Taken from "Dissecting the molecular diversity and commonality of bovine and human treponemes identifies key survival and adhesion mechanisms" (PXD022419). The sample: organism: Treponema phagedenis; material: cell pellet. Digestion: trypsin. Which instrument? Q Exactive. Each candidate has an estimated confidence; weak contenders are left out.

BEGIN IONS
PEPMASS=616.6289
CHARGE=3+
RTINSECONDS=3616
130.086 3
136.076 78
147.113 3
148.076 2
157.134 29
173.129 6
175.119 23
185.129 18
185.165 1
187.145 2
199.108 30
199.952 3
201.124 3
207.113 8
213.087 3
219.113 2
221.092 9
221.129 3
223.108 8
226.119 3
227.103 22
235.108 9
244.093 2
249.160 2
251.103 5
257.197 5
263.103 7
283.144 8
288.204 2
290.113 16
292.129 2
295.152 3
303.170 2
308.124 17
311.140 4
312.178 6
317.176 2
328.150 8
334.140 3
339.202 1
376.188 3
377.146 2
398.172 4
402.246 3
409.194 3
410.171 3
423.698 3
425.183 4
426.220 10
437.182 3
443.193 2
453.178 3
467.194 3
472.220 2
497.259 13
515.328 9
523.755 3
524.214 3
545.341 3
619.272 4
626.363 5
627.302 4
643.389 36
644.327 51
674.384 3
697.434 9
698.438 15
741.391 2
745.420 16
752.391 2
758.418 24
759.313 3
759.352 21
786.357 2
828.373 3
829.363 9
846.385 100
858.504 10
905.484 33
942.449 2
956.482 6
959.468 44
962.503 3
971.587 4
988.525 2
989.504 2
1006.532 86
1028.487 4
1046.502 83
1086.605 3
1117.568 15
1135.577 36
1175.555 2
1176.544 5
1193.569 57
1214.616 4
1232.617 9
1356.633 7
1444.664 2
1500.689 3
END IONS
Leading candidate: LAYGSYFSISDFANHR
Match probability: 99%
Backbone bonds with an ion: 13 of 15
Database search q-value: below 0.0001
Stretches of unproven order: L1-A2, G4-S5
Peak identities:
immonium Y 136.076
a2 157.134
int. SI-CO 173.129
y1 175.119
b2 185.129
int. SI 201.124
int. AY-CO 207.113
int. FA 219.113
int. YG 221.092
int. SY-CO 223.108
int. AY 235.108
int. SY 251.103
int. YF-CO 283.144
int. YGS-H2O 290.113
int. AYG 292.129
y2-NH3 295.152
int. YGS 308.124
int. YF 311.140
y2 312.178
int. DFA 334.140
int. SYF 398.172
y3-NH3 409.194
y7 2+ 423.698
y3 426.220
y4 497.259
y9 2+ 523.755
y5-NH3 627.302
y5 644.327
y6 759.352
y7-H2O 828.373
y7-NH3 829.363
y7 846.385
y8-NH3 942.449
y8 959.468
y9-H2O 1028.487
y9 1046.502
y10-H2O 1175.555
y10-NH3 1176.544
y10 1193.569
y11 1356.633
y13 1500.689
Probable co-eluting peptide: FDILAEIEKR (2+, m/z 617.35): b2 263.103, b3 376.188, y4 545.341, y5 674.384, y6 745.420, y7 858.504, y8 971.587